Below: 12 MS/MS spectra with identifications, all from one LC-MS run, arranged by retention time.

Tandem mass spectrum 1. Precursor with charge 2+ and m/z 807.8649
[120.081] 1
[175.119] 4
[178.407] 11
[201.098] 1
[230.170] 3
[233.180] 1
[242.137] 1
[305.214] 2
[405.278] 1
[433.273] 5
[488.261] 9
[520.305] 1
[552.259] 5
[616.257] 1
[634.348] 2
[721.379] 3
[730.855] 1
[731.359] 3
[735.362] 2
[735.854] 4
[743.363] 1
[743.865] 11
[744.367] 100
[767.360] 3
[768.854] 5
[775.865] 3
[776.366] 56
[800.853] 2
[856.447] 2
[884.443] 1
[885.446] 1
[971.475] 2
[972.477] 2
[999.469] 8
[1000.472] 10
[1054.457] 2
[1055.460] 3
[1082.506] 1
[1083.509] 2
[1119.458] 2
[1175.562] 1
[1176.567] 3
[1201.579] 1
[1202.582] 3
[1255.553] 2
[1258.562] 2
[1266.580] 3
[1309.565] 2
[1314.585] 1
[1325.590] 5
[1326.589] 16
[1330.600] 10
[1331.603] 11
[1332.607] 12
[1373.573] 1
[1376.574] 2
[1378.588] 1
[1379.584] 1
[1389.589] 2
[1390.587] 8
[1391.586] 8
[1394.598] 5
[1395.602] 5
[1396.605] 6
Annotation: 175.119 y1 +R, 616.257 y4 +M(+15.99)FM(+15.99), 433.273 b1 +(+304.21)-Q, 520.305 b2 +S, 634.348 b3 +N, 721.379 b4 +S, 884.443 b5 +Y, 999.469 b6 +D, 552.259 y4-CH4SO, 1082.506 b7-CH4SO, 405.278 a1, 856.447 a5, 971.475 a6, 775.865 parent-CH4SO^2, 120.081 immonium F, 305.214 cleaved tag, 972.477 a6 13C, 1000.472 b6 13C
Leading candidate: (+304.21)-QSNSYDM(+15.99)FM(+15.99)R [probable]

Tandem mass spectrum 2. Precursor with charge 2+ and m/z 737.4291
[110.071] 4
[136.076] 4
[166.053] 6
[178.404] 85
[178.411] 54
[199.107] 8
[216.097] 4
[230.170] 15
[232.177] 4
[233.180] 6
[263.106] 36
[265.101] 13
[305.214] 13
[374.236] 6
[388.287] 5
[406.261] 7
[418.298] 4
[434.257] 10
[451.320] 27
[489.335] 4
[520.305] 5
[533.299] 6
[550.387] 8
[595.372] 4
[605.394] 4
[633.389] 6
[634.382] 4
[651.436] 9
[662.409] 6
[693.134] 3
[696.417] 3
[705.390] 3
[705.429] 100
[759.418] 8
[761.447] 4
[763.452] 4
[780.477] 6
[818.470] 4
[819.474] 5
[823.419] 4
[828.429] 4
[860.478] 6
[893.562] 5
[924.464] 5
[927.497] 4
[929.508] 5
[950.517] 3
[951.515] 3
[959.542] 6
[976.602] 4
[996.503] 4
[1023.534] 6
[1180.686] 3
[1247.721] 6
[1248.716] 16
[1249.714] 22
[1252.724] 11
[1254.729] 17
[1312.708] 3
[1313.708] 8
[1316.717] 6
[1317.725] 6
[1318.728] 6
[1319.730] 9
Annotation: 451.320 y1 +K(+304.21), 550.387 y2 +V, 651.436 y3 +T, 780.477 y4 +E, 893.562 y5 +L, 434.257 b1 +(+304.21)-E, 823.419 b4 +M(+15.99)LE, 924.464 b5 +T, 1023.534 b6 +V, 763.452 y4-NH3, 976.602 y6-CH4SO, 759.418 b4-CH4SO, 959.542 b6-CH4SO, 406.261 a1, 705.429 parent-CH4SO^2, 305.214 cleaved tag
Leading candidate: (+304.21)-EM(+15.99)LETVK(+304.21) [probable]

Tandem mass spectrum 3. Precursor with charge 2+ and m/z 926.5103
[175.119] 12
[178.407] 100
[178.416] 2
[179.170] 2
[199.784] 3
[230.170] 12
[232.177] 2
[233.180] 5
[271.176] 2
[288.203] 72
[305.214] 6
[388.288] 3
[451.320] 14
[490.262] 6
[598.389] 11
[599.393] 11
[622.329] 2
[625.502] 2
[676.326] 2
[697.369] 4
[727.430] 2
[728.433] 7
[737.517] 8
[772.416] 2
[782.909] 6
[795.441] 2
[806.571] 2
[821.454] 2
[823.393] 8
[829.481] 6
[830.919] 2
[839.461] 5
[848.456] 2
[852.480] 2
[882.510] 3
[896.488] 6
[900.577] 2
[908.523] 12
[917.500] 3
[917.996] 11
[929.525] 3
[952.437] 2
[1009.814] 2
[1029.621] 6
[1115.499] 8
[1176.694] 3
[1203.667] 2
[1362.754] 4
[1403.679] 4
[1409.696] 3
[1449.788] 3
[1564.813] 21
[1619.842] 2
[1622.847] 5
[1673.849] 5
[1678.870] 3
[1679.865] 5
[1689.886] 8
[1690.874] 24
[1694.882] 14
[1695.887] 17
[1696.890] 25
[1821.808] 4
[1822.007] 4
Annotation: 175.119 y1 +R, 288.203 y2 +L, 490.262 y4 +SD, 676.326 y6 +GE, 823.393 y7 +F, 952.437 y8 +E, 1115.499 y9 +Y, 737.517 b1 +(+304.21)-K(+304.21), 900.577 b2 +Y, 1029.621 b3 +E, 1176.694 b4 +F, 1362.754 b6 +GE, 1449.788 b7 +S, 1564.813 b8 +D, 782.909 b8^2, 271.176 y2-NH3, 917.500 parent-H2O^2, 917.996 parent-NH3^2, 305.214 cleaved tag
Leading candidate: (+304.21)-K(+304.21)YEFGESDLR [confident]

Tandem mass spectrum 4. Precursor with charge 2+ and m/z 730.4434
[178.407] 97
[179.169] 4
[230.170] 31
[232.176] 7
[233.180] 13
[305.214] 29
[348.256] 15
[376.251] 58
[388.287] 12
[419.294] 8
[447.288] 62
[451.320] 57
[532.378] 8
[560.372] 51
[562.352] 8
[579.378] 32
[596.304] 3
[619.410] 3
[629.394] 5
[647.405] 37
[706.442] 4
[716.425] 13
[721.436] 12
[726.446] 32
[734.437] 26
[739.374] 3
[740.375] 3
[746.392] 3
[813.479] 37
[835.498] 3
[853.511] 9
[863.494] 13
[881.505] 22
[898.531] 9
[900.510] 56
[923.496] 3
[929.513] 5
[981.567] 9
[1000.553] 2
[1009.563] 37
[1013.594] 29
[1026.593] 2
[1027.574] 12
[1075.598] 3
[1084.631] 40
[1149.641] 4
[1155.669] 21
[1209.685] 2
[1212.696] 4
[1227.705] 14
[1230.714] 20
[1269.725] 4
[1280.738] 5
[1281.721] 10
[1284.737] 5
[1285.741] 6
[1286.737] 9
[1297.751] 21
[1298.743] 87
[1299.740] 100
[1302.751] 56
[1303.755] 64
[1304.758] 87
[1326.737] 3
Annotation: 451.320 y1 +K(+304.21), 579.378 y2 +Q, 726.446 y3 +F, 813.479 y4 +S, 900.510 y5 +S, 1013.594 y6 +L, 1084.631 y7 +A, 376.251 b1 +(+304.21)-A, 447.288 b2 +A, 560.372 b3 +L, 647.405 b4 +S, 734.437 b5 +S, 881.505 b6 +F, 1009.563 b7 +Q, 562.352 y2-NH3, 629.394 b4-H2O, 716.425 b5-H2O, 863.494 b6-H2O, 348.256 a1, 419.294 a2, 532.378 a3, 619.410 a4, 706.442 a5, 853.511 a6, 981.567 a7, 721.436 parent-H2O^2, 305.214 cleaved tag
Leading candidate: (+304.21)-AALSSFQK(+304.21) [confident]

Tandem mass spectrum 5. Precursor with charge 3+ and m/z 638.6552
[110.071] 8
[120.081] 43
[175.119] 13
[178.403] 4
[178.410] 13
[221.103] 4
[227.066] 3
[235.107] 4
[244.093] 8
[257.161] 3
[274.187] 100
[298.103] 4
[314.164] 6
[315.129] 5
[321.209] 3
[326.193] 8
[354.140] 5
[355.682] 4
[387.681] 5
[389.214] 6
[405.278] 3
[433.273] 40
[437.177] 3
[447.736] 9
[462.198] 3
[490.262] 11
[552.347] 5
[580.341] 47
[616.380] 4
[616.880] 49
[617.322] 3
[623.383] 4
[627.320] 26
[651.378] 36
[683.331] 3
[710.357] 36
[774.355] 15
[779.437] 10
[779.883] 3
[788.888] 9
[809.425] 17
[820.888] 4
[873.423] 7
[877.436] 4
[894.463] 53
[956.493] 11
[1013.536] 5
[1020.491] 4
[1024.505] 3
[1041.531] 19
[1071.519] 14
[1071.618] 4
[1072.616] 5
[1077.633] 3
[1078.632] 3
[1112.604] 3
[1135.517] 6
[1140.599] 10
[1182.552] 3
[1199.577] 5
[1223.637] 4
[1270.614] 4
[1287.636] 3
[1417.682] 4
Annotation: 175.119 y1 +R, 274.187 y2 +V, 389.214 y3 +D, 490.262 y4 +T, 627.320 y5 +H, 314.164 y5^2, 774.355 y6 +M(+15.99), 387.681 y6^2, 873.423 y7 +V, 1020.491 y8 +F, 1135.517 y9 +D, 433.273 b1 +(+304.21)-Q, 580.341 b2 +F, 651.378 b3 +A, 779.437 b4 +Q, 894.463 b5 +D, 1041.531 b6 +F, 1140.599 b7 +V, 1287.636 b8 +M(+15.99), 820.888 b11^2 +HTD, 257.161 y2-NH3, 710.357 y6-CH4SO, 355.682 y6-CH4SO^2, 809.425 y7-CH4SO, 956.493 y8-CH4SO, 1071.519 y9-CH4SO, 1199.577 y10-CH4SO, 1417.682 y12-CH4SO, 877.436 b5-NH3, 1024.505 b6-NH3, 1223.637 b8-CH4SO, 1270.614 b8-NH3, 405.278 a1, 552.347 a2, 623.383 a3, 1013.536 a6, 1112.604 a7, 617.322 parent-CH4SO^3, 244.093 int. QD, 315.129 int. AQD, 354.140 int. HTD, 462.198 int. FAQD, 110.071 immonium H, 120.081 immonium F
Leading candidate: (+304.21)-QFAQDFVM(+15.99)HTDVR [confident]

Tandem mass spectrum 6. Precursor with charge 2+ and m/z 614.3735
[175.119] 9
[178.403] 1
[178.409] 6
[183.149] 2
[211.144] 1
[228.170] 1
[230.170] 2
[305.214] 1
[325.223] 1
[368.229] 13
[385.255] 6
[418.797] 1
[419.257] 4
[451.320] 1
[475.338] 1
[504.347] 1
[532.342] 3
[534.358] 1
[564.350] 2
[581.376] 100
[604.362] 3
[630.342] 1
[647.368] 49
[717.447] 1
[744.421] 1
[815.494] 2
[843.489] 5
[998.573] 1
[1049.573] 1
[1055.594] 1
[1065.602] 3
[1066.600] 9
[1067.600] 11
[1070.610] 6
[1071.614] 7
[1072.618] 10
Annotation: 175.119 y1 +R, 385.255 y3 +PL, 581.376 y5 +PV, 419.257 b1 +(+304.21)-N, 532.342 b2 +L, 647.368 b3 +D, 744.421 b4 +P, 843.489 b5 +V, 368.229 y3-NH3, 564.350 y5-NH3, 630.342 b3-NH3, 504.347 a2, 815.494 a5, 183.149 int. PL-CO, 211.144 int. PL, 305.214 cleaved tag
Leading candidate: (+304.21)-NLDPVPLR [confident]

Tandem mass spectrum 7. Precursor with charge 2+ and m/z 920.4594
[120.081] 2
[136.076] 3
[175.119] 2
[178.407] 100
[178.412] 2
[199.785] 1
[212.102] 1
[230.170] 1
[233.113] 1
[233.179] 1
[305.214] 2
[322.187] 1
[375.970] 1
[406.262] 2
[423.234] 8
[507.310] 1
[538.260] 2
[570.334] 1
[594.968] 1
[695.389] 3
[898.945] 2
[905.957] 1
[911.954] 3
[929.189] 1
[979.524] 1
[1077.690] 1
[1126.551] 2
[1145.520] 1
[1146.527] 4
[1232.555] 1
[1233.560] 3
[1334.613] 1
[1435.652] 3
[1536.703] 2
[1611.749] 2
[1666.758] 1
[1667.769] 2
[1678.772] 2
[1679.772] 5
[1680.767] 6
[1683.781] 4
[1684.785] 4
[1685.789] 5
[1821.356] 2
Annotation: 175.119 y1 +R, 322.187 y2 +F, 423.234 y3 +T, 538.260 y4 +D, 1145.520 y9, 1232.555 y10 +S, 406.262 b1 +(+304.21)-T, 507.310 b2 +T, 695.389 b4 +TS, 120.081 immonium F, 305.214 cleaved tag
Leading candidate: (+304.21)-TTTSPFFSEDTFR [probable]

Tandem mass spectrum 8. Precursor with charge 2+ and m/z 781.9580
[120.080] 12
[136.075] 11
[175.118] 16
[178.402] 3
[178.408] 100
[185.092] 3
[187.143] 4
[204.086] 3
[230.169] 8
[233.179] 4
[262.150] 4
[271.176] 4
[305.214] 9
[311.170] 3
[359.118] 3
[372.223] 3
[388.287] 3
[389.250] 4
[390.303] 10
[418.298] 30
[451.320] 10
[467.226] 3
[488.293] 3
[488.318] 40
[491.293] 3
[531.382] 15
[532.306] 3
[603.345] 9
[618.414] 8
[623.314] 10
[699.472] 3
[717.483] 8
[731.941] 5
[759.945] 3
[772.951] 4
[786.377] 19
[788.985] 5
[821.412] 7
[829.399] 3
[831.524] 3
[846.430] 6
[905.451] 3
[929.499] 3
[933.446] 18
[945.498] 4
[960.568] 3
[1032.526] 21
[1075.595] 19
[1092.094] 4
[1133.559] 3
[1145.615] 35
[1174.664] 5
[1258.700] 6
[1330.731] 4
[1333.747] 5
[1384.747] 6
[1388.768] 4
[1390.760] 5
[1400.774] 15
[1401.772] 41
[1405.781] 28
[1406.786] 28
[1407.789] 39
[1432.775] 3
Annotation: 175.118 y1 +R, 389.250 y3 +TL, 488.318 y4 +V, 603.345 y5 +D, 846.430 y7 +NE, 945.498 y8 +V, 1032.526 y9 +S, 1145.615 y10 +I, 418.298 b1 +(+304.21)-I, 531.382 b2 +I, 618.414 b3 +S, 717.483 b4 +V, 831.524 b5 +N, 960.568 b6 +E, 1075.595 b7 +D, 1174.664 b8 +V, 271.176 y2-NH3, 372.223 y3-NH3, 829.399 y7-NH3, 699.472 b4-H2O, 390.303 a1, 772.951 parent-H2O^2, 359.118 int. NED, 305.214 cleaved tag
Leading candidate: (+304.21)-IISVNEDVTLR [confident]

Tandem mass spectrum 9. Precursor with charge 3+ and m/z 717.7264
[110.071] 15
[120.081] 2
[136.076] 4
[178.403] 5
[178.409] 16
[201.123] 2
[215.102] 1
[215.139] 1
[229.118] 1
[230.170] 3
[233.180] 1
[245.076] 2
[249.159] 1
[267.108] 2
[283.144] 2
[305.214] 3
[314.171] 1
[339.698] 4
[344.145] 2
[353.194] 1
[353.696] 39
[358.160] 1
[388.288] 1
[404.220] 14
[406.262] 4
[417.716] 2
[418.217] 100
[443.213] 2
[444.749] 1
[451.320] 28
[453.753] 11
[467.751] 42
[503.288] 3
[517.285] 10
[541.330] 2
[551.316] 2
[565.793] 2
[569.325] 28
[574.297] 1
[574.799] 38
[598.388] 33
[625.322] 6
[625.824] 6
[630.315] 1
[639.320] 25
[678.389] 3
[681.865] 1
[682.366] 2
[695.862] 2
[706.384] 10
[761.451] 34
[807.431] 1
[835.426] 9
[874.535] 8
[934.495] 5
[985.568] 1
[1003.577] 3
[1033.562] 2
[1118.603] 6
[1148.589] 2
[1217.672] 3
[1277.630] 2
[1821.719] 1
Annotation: 451.320 y1 +K(+304.21), 598.388 y2 +F, 761.451 y3 +Y, 874.535 y4 +I, 1003.577 y5 +E, 1118.603 y6 +D, 1217.672 y7 +V, 406.262 b1 +(+304.21)-T, 569.325 b2 +Y, 706.384 b3 +H, 353.696 b3^2, 835.426 b4 +E, 418.217 b4^2, 934.495 b5 +V, 467.751 b5^2, 1033.562 b6 +V, 517.285 b6^2, 1148.589 b7 +D, 574.799 b7^2, 1277.630 b8 +E, 639.320 b8^2, 695.862 b9^2 +I, 985.568 y5-H2O, 551.316 b2-H2O, 565.793 b7-H2O^2, 630.315 b8-H2O^2, 541.330 a2, 678.389 a3, 807.431 a4, 201.123 int. EV-CO, 215.102 int. VD, 229.118 int. EV, 245.076 int. DE, 267.108 int. HE, 314.171 int. VVD, 344.145 int. VDE, 358.160 int. DEI, 443.213 int. EVVD, 110.071 immonium H, 120.081 immonium F, 136.076 immonium Y, 305.214 cleaved tag
Leading candidate: (+304.21)-TYHEVVDEIYFK(+304.21) [confident]

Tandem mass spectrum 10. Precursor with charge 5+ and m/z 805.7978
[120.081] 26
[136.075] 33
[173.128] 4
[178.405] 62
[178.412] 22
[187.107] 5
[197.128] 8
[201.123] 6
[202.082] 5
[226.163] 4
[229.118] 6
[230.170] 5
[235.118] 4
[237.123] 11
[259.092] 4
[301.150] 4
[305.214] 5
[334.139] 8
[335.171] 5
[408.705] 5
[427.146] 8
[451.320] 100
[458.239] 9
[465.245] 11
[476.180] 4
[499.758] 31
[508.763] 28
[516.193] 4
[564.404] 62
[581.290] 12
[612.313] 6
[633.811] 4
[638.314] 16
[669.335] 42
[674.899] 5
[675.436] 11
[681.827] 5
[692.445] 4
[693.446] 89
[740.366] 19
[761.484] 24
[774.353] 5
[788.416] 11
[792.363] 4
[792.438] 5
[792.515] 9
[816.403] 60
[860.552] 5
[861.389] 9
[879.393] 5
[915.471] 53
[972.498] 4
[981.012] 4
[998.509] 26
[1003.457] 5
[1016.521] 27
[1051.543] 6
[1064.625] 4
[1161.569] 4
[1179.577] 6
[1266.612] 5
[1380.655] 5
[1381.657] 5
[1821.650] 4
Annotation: 451.320 y1 +K(+304.21), 226.163 y1^2, 564.404 y2 +L, 693.446 y3 +E, 792.515 y4 +V, 1064.625 y7 +GNT, 792.438 y12^2, 1051.543 y18^2, 465.245 b1 +(+304.21)-C(+57.02), 612.313 b2 +F, 669.335 b3 +G, 816.403 b4 +F, 915.471 b5 +V, 1016.521 b6 +T, 1179.577 b7 +Y, 1266.612 b8 +S, 1380.655 b9 +N, 675.436 y3-H2O, 998.509 b6-H2O, 1161.569 b7-H2O, 173.128 int. VT-CO, 201.123 int. VT, 202.082 int. SN, 229.118 int. VE, 235.118 int. PH, 259.092 int. EE, 301.150 int. SNV, 120.081 immonium F, 136.075 immonium Y, 305.214 cleaved tag, 1381.657 b9 13C
Leading candidate: (+304.21)-C(+57.02)FGFVTYSNVEEADAAM(+15.99)AASPHAVDGNTVELK(+304.21) [confident]

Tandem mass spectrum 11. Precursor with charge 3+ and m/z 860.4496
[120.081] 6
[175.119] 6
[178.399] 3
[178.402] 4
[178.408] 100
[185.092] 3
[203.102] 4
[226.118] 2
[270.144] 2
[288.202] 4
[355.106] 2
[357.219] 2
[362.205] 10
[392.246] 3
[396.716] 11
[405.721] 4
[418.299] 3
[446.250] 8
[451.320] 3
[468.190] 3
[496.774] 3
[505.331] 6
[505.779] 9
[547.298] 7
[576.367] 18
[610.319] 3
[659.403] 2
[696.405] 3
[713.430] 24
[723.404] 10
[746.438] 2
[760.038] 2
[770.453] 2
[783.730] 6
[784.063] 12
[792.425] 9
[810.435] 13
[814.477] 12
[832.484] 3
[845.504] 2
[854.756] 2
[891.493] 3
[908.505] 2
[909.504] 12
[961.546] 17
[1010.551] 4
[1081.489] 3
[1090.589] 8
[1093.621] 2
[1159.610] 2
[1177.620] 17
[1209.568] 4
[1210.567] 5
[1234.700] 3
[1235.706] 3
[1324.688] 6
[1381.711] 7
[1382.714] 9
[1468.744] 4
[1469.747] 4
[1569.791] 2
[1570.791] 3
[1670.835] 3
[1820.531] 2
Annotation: 175.119 y1 +R, 288.202 y2 +L, 713.430 y6, 357.219 y6^2, 814.477 y7 +T, 961.546 y8 +F, 1090.589 y9 +E, 1177.620 y10 +S, 1324.688 y11 +F, 1381.711 y12 +G, 1468.744 y13 +S, 1569.791 y14 +T, 1670.835 y15 +T, 392.246 b1 +(+304.21)-S, 505.331 b2 +L, 576.367 b3 +A, 723.404 b4 +M(+15.99), 810.435 b5 +S, 909.504 b6 +V, 1010.551 b7 +T, 696.405 y6-NH3, 1159.610 y10-H2O, 659.403 b4-CH4SO, 746.438 b5-CH4SO, 792.425 b5-H2O, 845.504 b6-CH4SO, 891.493 b6-H2O, 185.092 int. TT-H2O, 203.102 int. TT, 226.118 int. PQ, 120.081 immonium F, 1382.714 y12 13C, 1469.747 y13 13C, 1570.791 y14 13C
Leading candidate: (+304.21)-SLAM(+15.99)SVTTSGFSEFTPQSILR [confident]

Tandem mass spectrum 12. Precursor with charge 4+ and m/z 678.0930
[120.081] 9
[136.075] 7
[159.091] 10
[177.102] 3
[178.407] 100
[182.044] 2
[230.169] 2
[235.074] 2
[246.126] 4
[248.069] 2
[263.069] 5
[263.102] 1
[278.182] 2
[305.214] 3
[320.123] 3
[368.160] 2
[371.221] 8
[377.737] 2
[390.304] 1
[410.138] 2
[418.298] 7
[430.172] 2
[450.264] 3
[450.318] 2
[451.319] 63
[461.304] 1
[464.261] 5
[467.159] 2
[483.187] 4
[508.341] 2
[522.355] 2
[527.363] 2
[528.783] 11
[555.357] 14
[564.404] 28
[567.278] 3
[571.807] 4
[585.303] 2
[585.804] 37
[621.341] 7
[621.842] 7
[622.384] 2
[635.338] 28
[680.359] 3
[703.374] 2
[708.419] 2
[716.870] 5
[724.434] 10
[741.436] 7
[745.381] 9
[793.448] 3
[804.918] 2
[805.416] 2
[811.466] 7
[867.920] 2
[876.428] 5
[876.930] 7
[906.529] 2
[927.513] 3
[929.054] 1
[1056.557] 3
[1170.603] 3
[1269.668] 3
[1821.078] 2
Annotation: 451.319 y1 +K(+304.21), 564.404 y2 +I, 724.434 y3 +C(+57.02), 811.466 y4 +S, 418.298 b1 +(+304.21)-I, 555.357 b2 +H, 278.182 b2^2, 741.436 b3 +W, 371.221 b3^2, 927.513 b4 +W, 464.261 b4^2, 1056.557 b5 +E, 528.783 b5^2, 1170.603 b6 +N, 585.804 b6^2, 1269.668 b7 +V, 635.338 b7^2, 716.870 b8^2 +Y, 745.381 b9^2 +G, 876.428 b11^2 +FD, 793.448 y4-H2O, 867.920 b11-NH3^2, 390.304 a1, 527.363 a2, 235.074 int. M(+15.99)S, 248.069 int. SC(+57.02), 263.069 int. DM(+15.99), 263.102 int. FD, 320.123 int. GFD, 368.160 int. YGF, 410.138 int. FDM(+15.99), 430.172 int. WEN, 467.159 int. GFDM(+15.99), 483.187 int. YGFD, 120.081 immonium F, 136.075 immonium Y, 159.091 immonium W, 305.214 cleaved tag, 876.930 b11^2 13C
Leading candidate: (+304.21)-IHWWENVYGFDM(+15.99)SC(+57.02)IK(+304.21) [confident]

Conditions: Sample from Homo sapiens. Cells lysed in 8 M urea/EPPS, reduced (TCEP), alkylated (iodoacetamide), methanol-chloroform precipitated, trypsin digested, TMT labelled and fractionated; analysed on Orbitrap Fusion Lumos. Protease used: trypsin. The measurements used Orbitrap Fusion Lumos as the mass spectrometer and HCD for fragmentation.